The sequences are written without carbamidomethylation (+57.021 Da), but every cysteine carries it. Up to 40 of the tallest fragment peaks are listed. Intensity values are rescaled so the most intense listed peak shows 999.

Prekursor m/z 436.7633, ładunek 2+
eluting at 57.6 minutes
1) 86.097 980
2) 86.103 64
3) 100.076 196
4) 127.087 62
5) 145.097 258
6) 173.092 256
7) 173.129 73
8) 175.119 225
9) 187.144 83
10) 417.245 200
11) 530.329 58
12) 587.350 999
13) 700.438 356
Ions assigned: 86.10 Imm-L/I, 145.10 a2, 173.09 b2, 175.12 y1, 417.25 y3, 530.33 y4, 587.35 y5, 700.44 y6
Ranking: {"ATIGLLER": "99%"}
PTMs: none
Molecular formula: C38H69N11O12
Share of listed intensity explained: 87%
Backbone bonds with an ion: 5 of 7
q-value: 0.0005
Residues the ladder does not order: A1-T2, L6-E7

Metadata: The origin of the sample is Microbacterium sp. Sample details: strain: Viu2A. For digestion, trypsin was used. What were the spectra measured on? Q Exactive HF.